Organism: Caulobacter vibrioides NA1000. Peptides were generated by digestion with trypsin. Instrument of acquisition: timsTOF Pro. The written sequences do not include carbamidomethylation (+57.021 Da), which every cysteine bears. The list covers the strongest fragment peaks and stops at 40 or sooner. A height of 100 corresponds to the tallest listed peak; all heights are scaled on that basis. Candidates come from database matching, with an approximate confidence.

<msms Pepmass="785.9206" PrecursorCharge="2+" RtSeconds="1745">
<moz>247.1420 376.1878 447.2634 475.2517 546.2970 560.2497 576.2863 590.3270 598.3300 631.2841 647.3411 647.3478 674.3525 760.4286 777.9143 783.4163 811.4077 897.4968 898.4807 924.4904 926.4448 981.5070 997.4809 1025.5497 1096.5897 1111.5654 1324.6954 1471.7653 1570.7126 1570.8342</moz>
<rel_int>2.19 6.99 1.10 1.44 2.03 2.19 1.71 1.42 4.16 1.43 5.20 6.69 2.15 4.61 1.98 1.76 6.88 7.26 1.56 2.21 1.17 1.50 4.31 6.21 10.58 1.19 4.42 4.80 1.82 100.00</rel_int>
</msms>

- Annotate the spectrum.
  {"y5": 590.3270, "y6": 647.3478, "y7": 760.4286, "y8": 897.4968, "y9": 1025.5497, "y10": 1096.5897, "y11^2": 598.3300, "y12": 1324.6954, "y13": 1471.7653, "b2": 247.1420, "b3": 376.1878, "b4": 475.2517, "b5": 546.2970, "b6": 674.3525, "b7": 811.4077, "b8": 924.4904, "b9": 981.5070, "a4": 447.2634, "a7": 783.4163, "precursor": 1570.8342}

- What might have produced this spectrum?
  VFEVAQHLGQSTVR
Certainty: almost certain, 99%
Lower-ranked matches: nothing close

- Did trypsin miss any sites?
  None.

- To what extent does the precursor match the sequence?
  The computed m/z is 785.9204; the error is therefore +0.2 ppm.